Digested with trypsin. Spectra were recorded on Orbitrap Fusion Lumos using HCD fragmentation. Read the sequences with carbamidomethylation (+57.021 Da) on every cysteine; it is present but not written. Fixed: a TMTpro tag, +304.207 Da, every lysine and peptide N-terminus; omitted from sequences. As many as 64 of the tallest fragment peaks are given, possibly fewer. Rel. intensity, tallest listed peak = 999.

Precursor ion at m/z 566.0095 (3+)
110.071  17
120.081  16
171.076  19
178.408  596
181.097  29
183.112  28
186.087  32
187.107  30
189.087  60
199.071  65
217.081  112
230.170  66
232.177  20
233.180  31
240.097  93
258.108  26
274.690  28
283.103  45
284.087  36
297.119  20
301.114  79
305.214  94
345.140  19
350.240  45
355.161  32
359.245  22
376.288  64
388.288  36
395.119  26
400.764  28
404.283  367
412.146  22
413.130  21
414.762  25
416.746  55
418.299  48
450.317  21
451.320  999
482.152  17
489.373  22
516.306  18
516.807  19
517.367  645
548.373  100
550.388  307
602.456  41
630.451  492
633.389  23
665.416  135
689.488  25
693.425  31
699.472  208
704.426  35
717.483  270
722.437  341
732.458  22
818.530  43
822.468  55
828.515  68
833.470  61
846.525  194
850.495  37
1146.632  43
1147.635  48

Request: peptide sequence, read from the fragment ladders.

A neutral mass of 1695.007 Da follows from the precursor at m/z 566.0095 with charge 3+.

Take water plus a proton (19.018) as the start and read the y series from the C-terminus:
y1 451.320: +432.302 = K(+304.21)
y2 550.388: +99.068 = V
y3 665.416: +115.028 = D
y4 722.437: +57.021 = G
y5 850.495: +128.058 = Q
Subtract the last y ion from the whole peptide (MH+): 845.52 = a gap that this step does not resolve

Starting from a proton (1.007), the b series reads from the N-terminus:
b1 404.283: +403.276 = V with the terminal +304.21
b2 517.367: +113.084 = L/I
b3 630.451: +113.084 = L/I
b4 717.483: +87.032 = S
b5 846.525: +129.042 = E
b? 1146.632: +300.107 = possibly H + Y, or N + W (order not shown)
Last b ion to MH+ minus water: 531.37 = possibly K(+304.21) + V (order not shown)

The spectrum is assigned to VLLSEQGDVK, calculated mass 1695.006 Da. The mass differences alone cannot distinguish L from I.

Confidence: confident
Marked peaks:
| m/z | ion |
|---|---|
| 451.320 | y1 |
| 550.388 | y2 |
| 665.416 | y3 |
| 722.437 | y4 |
| 850.495 | y5 |
| 404.283 | b1 |
| 517.367 | b2 |
| 630.451 | b3 |
| 717.483 | b4 |
| 846.525 | b5 |
| 1146.632 | b8 |
| 704.426 | y4-H2O |
| 833.470 | y5-NH3 |
| 416.746 | y5-H2O²⁺ |
| 699.472 | b4-H2O |
| 828.515 | b5-H2O |
| 376.288 | a1 |
| 489.373 | a2 |
| 602.456 | a3 |
| 689.488 | a4 |
| 818.530 | a5 |
| 186.087 | int(QG) |
| 189.087 | int(SE-CO) |
| 199.071 | int(SE-H2O) |
| 217.081 | int(SE) |
| 240.097 | int(EQ-H2O) |
| 258.108 | int(EQ) |
| 301.114 | int(QGD) |
| 345.140 | int(SEQ) |
| 305.214 | cleaved tag |
| 1147.635 | b8+i |